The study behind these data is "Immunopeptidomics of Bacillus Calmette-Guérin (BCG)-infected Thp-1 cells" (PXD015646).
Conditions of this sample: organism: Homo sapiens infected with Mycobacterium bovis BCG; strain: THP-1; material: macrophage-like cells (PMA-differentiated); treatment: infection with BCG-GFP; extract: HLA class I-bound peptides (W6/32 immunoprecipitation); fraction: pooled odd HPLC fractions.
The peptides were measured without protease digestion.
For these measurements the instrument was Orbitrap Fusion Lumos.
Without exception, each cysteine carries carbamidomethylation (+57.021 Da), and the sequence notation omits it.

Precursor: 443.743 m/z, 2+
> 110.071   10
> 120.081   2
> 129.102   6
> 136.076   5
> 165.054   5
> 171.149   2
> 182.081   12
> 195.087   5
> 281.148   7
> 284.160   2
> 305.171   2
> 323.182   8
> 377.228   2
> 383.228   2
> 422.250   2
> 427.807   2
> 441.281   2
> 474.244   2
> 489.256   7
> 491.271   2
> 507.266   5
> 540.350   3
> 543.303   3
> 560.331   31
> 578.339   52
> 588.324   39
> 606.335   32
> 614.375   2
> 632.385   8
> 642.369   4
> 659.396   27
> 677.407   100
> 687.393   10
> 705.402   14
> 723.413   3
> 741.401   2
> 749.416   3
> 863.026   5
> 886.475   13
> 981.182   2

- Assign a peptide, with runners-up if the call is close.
  HGKPSVVY
Confidence: 99%

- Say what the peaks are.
  182.081 → y1
281.148 → y2
749.416 → y7
195.087 → b2
323.182 → b3
507.266 → b5
606.335 → b6
705.402 → b7
305.171 → b3-18
489.256 → b5-18
588.324 → b6-18
687.393 → b7-18
578.339 → a6
677.407 → a7
886.475 → precursor
284.160 → internal PSV
383.228 → internal PSVV
110.071 → imm. H
136.076 → imm. Y